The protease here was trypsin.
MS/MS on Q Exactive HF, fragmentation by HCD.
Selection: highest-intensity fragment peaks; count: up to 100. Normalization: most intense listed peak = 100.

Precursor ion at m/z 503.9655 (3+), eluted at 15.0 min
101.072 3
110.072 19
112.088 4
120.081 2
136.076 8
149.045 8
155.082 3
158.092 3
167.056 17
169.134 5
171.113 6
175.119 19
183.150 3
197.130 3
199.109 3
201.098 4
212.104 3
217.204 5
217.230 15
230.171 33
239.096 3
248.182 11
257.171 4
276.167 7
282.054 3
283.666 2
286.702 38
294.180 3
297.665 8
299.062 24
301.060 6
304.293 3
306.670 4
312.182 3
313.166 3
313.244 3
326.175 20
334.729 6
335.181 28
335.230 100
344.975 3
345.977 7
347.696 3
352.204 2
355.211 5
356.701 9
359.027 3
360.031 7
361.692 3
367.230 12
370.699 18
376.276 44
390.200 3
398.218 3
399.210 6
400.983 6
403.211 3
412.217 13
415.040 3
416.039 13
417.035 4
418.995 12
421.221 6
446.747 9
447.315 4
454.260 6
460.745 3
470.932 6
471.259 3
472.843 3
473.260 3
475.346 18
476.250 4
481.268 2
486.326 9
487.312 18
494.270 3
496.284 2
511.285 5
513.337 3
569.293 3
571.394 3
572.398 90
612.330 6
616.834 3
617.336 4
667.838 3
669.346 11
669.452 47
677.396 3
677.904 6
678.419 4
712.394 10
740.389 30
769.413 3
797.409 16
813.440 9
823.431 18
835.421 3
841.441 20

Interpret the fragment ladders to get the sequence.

A precursor at m/z 503.9655 with charge 3+ means a neutral mass of 1508.875 Da.

The y series goes from the C-terminus, and its starting value is water plus a proton (19.018):
y1 376.276: +357.258 = K(+229.16)
y2 475.346: +99.070 = V
y3 572.398: +97.052 = P
y4 669.452: +97.054 = P
Going from the last y ion to the whole peptide (MH+): 840.43 = a stretch of undetermined residues

b series (read from the N-terminus; start 1.007, a proton):
b1 367.230: +366.223 = H with the terminal +229.16
b2 454.260: +87.030 = S
b3 511.285: +57.025 = G
b4 612.330: +101.045 = T
b5 669.346: +57.016 = G
b6 740.389: +71.043 = A
b7 841.441: +101.052 = T

Match: [TMT6plex]-HSGTGATPPVK[TMT6plex], calculated mass 1508.872 Da.

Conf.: 99%
Annotation:
Imm-H 110.07
internal PV-CO 169.13
internal TP-CO 171.11
internal PV 197.13
internal TP 199.11
whole tag 230.17
y3^2 286.70
internal PPV 294.18
b4-H2O^2 297.67
b4^2 306.67
b5-H2O^2 326.18
b5^2 335.18
y4^2 335.23
b6-H2O^2 361.69
b1 367.23
b6^2 370.70
y1 376.28
b7-H2O^2 412.22
b7^2 421.22
b2 454.26
b8-H2O^2 460.75
y2 475.35
b3 511.29
y3 572.40
b4 612.33
b5 669.35
y4 669.45
a6 712.39
b6 740.39
a7 813.44
b7-H2O 823.43
b7 841.44